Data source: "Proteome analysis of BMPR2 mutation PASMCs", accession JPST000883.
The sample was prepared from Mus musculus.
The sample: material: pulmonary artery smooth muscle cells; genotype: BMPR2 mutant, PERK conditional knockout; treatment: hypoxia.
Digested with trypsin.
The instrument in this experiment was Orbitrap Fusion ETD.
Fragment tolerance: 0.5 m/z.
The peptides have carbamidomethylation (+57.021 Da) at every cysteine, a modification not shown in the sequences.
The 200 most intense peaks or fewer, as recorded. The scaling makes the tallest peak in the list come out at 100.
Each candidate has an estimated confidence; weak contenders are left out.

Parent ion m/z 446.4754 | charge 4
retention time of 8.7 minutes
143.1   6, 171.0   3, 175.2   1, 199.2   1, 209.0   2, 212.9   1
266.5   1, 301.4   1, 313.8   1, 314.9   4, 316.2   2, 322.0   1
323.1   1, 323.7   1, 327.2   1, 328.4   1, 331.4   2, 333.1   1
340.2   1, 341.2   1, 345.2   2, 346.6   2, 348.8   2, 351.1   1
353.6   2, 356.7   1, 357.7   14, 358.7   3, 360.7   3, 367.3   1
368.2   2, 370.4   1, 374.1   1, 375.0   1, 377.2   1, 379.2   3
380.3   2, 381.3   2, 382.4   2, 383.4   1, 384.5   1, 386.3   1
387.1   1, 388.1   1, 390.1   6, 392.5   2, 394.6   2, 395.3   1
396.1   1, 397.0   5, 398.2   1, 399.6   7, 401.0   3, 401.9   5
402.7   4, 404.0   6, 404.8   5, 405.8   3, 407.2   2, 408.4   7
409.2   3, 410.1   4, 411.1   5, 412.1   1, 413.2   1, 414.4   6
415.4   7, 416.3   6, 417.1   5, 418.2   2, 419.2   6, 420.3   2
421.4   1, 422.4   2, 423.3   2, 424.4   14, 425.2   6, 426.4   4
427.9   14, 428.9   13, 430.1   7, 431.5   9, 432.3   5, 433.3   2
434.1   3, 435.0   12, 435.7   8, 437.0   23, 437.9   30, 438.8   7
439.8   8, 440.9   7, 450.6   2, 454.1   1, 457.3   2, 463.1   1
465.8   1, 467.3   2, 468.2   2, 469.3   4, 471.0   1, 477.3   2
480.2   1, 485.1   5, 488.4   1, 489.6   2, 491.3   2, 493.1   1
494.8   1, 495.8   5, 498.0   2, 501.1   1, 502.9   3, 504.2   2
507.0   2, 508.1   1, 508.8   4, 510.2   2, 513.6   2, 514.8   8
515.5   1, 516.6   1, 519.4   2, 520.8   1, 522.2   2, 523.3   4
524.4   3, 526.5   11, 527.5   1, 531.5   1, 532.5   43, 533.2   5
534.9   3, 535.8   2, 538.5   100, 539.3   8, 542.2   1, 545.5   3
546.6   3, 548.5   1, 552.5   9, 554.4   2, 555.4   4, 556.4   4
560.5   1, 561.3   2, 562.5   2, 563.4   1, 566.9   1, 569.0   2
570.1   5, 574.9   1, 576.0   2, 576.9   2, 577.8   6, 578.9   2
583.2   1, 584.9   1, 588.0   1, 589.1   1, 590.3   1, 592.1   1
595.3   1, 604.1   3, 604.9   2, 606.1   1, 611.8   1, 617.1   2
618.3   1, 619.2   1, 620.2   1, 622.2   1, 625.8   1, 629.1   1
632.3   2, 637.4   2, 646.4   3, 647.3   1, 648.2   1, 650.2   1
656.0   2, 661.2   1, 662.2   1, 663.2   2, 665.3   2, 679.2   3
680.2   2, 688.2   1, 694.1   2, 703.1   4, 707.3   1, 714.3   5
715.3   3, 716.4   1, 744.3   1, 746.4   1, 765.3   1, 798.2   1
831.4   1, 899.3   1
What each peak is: 714.3 y6, 357.7 y6++, 431.5 y11+++, 538.5 y14+++ +AHL, 171.0 b2 +GI, 379.2 b4 +AH, 532.5 y14-H2O+++, 526.5 b10-H2O++, 437.0 b12-H2O+++
Peptide candidates:
  GIAHLHSDHTPCGRPK (confidence 0.99)
PTMs: only the fixed ones
Chemical formula: C75H119N27O22S
Explained intensity: 28%
Bond coverage: 4 of 15
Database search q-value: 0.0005
From protein: TGF-beta receptor type-2 (Tgfbr2, Q62312)
Residues: 357-372
Precursor neutral mass: 1781.872 Da
Residues the ladder does not order: G1-I2, A3-H4, H6-T10, P11-K16